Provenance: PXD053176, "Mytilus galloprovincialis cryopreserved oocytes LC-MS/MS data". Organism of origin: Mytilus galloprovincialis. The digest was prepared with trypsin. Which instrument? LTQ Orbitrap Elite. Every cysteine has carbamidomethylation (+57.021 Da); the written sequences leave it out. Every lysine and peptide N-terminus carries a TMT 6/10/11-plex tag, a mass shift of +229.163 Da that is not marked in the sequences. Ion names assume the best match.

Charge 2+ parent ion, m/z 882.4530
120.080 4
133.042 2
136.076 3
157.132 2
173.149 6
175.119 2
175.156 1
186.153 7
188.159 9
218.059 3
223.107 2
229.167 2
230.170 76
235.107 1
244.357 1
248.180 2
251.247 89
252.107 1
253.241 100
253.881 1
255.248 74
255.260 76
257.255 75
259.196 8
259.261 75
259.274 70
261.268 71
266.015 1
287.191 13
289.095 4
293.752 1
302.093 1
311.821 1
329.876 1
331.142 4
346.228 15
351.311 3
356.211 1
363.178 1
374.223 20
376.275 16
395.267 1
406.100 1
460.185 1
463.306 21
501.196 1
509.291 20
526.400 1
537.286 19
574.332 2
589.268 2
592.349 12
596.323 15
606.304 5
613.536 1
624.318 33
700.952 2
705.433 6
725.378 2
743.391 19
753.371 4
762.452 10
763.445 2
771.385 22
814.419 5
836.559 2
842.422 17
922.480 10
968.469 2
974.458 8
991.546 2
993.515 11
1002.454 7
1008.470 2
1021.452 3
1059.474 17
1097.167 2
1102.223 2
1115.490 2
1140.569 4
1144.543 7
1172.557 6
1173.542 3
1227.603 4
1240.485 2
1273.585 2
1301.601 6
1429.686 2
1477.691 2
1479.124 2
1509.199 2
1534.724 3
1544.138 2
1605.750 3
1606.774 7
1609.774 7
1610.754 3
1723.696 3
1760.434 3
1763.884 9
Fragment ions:
* 376.275 = y1 +K
* 463.306 = y2 +S
* 592.349 = y3 +E
* 705.433 = y4 +L
* 762.452 = y5 +G
* 922.480 = y6 +C
* 993.515 = y7 +A
* 287.191 = b1 +G
* 374.223 = b2 +S
* 537.286 = b3 +Y
* 624.318 = b4 +S
* 771.385 = b5 +F
* 842.422 = b6 +A
* 1002.454 = b7 +C
* 1059.474 = b8 +G
* 1172.557 = b9 +L
* 1301.601 = b10 +E
* 574.332 = y3-H2O
* 356.211 = b2-H2O
* 606.304 = b4-H2O
* 753.371 = b5-H2O
* 259.196 = a1
* 346.228 = a2
* 509.291 = a3
* 596.323 = a4
* 743.391 = a5
* 974.458 = a7
* 289.095 = internal-ACG
* 331.142 = internal-CGL
* 460.185 = internal-CGLE
* 120.080 = immonium F
* 133.042 = immonium C(cam)
* 136.076 = immonium Y
* 230.170 = cleaved tag
Potential peptides:
1) GSYSFACGLESK | 0.99
Precursor error: -2.9 ppm
Matched intensity: 36%
Cleavages seen: 11 of 11
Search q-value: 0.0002
Measured neutral mass: 1762.891 Da
Order not shown by the fragments: none